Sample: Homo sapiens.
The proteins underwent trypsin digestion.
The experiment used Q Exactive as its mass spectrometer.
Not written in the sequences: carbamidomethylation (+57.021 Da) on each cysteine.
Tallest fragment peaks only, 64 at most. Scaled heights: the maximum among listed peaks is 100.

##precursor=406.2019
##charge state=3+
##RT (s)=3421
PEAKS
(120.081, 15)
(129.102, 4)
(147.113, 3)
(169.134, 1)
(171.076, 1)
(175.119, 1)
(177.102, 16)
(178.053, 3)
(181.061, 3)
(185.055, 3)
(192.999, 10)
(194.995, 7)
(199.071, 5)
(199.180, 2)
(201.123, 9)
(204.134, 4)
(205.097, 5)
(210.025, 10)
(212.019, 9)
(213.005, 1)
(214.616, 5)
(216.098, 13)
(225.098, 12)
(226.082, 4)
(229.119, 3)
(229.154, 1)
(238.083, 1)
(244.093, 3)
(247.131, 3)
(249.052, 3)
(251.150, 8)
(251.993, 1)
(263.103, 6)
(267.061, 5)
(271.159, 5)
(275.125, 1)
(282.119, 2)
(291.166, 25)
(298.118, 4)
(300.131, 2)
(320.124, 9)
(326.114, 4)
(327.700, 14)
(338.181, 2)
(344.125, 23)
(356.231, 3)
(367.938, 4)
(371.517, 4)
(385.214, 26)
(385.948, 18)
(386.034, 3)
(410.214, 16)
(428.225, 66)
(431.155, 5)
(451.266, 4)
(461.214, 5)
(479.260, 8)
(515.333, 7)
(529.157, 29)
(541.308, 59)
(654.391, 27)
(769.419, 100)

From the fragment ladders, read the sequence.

Precursor m/z = 406.2019, charge = 3+, neutral mass = 1215.584 Da.

The y-ion series, read from the C-terminus, with a start of 19.018 (water plus a proton):
y1 147.113: +128.095 = K
y2 204.134: +57.021 = G
y3 291.166: +87.032 = S
y4 428.225: +137.059 = H
y5 541.308: +113.083 = L/I
y6 654.391: +113.083 = L/I
y7 769.419: +115.028 = D
From the last y ion up to MH+: 447.17 = a gap that this step does not resolve

That gives [gap 447.17]DLLHSGK; these steps do not settle the rest. Any L could be I.

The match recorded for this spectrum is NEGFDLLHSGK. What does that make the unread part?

447.17 Da is NEGF, whose residues add up to 447.175.
The whole peptide comes to 1215.588 Da, against 1215.584 measured.

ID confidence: confident, 99%
Matched peaks: imm(F) (120.08), y1-H2O+ (129.10), y1+ (147.11), internal GF-CO (177.10), internal DL-CO (201.12), y2+ (204.13), internal GF (205.10), y4++ (214.62), a2+ (216.10), internal HS (225.10), b2-H2O+ (226.08), internal DL (229.12), b2+ (244.09), internal LH (251.15), internal FD (263.10), y5++ (271.16), internal HSG (282.12), y3+ (291.17), internal GFD (320.12), y6++ (327.70), internal LHS (338.18), y7++ (385.21), y4-H2O+ (410.21), y4+ (428.23), b4-NH3+ (431.16), internal LLHS (451.27), internal DLLH (479.26), y5+ (541.31), y6+ (654.39), y7+ (769.42)